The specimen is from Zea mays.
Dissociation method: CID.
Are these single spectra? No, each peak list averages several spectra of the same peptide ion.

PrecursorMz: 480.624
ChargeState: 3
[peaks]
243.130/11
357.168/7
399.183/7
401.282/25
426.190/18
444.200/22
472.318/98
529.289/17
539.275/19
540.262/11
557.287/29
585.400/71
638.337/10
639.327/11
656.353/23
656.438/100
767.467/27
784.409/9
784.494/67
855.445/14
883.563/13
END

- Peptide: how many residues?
  A total of 13 residues.

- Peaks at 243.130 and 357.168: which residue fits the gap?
  The difference is 114.038, which corresponds to asparagine (N), residue mass 114.043.

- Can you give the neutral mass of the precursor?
  1438.850 Da, i.e. (m/z − 1.00728) × 3.

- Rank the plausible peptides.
  LENSLVQAIALLR 0.99

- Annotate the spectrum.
  y6: 656.438
y4: 472.318
y5: 585.400
y7: 784.494
b5: 557.287
y7-NH3: 767.467
y3: 401.282
b6: 656.353
b4: 444.200
b5-H2O: 539.275
b4-H2O: 426.190
a5: 529.289
b8: 855.445
y8: 883.563
b5-NH3: 540.262
b6-NH3: 639.327
b2: 243.130
b6-H2O: 638.337
b7: 784.409
b3: 357.168

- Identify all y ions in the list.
  y3, y4, y5, y6, y7 and y8.

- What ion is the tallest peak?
  m/z 656.438 is y6: the last 6 residues (AIALLR), charge 1+.